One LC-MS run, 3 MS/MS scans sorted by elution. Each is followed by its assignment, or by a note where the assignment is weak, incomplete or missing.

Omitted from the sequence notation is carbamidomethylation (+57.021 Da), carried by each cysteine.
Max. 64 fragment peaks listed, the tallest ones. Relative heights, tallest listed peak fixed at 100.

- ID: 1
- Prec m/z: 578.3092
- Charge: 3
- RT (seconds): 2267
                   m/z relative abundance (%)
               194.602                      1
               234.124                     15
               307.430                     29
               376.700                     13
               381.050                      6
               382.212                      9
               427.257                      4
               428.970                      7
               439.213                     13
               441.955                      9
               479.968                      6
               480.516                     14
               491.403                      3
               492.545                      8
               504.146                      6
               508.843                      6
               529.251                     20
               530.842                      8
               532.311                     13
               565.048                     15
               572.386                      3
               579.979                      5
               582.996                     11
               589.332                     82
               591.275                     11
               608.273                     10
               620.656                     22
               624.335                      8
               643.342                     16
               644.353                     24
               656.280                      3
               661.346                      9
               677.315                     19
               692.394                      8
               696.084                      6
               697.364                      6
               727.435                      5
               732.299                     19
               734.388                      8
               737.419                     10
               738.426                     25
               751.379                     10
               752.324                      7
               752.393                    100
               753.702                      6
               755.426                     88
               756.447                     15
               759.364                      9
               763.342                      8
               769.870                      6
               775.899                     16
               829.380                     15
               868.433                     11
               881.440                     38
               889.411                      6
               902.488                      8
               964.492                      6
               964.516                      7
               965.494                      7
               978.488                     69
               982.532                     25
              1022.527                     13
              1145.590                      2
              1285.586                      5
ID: EGDKVLLPEYGGSQIK
Reliability: fairly confident, 90%
Elemental formula: C77H125N19O26; Intensity explained: 45%; Bond coverage: 5 of 15; Species: Chlamydomonas reinhardtii; Residues whose order the peaks leave open: E1-L7, G12-K16
Identified fragments: y7++ 376.700; y5 532.311; y6 589.332; b6-H2O 624.335; a7 727.435; y7-H2O 734.388; b7-H2O 737.419; y7 752.393; b7 755.426; y8 881.440; b9-NH3 964.492; b9-NH3 isotope 965.494; y9 978.488

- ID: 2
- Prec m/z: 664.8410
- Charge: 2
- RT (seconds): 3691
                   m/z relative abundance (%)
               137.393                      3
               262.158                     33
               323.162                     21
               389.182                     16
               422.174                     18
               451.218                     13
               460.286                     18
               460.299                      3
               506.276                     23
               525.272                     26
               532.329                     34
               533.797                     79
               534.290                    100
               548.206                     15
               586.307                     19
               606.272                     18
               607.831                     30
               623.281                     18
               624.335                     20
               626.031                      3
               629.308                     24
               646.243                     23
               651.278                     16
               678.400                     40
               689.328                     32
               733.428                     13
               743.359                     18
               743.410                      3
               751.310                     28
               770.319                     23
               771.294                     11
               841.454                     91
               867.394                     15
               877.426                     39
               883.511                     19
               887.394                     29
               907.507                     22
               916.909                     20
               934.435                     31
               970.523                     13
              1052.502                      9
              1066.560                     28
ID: DFPQYFAVVSR
Reliability: tentative, 50%
Identified fragments: internal PQY 389.182; y4 460.286; y9-NH3++ 525.272; y9++ 533.797; a5 623.281; b5 651.278; y6 678.400; y7 841.454; y9 1066.560

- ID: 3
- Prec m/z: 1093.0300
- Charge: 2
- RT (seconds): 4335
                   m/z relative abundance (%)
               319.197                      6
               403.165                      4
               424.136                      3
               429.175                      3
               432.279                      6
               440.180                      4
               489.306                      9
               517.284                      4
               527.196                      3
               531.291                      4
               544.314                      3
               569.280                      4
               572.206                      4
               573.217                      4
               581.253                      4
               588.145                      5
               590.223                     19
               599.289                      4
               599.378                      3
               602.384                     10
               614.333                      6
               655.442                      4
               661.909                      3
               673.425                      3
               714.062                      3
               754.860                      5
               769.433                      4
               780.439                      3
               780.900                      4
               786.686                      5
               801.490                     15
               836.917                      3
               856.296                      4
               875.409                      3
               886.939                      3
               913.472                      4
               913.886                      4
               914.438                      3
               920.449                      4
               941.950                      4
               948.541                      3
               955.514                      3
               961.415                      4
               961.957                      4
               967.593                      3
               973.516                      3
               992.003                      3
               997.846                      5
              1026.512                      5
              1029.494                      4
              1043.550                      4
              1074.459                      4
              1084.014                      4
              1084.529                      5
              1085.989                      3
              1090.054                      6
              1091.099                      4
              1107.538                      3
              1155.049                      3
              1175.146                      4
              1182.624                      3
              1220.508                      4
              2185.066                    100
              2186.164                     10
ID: AGGTGMDPSQTSFFQALGIATK
Reliability: fairly confident, 90%
Elemental formula: C95H149N25O32S; Intensity explained: 49%; Bond coverage: 8 of 21; Species: Chlamydomonas reinhardtii; Residues whose order the peaks leave open: A1-D7, P8-F13, A20-K22
Identified fragments: y3 319.197; y4 432.279; y5 489.306; b7-H2O 572.206; b7 590.223; y6 602.384; y7 673.425; y8 801.490; y9 948.541; precursor-H2O++ 1084.014; precursor-NH3++ 1084.529; b13-NH3 1220.508; precursor 2185.066

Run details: For digestion, trypsin was used. Acquired on Q Exactive.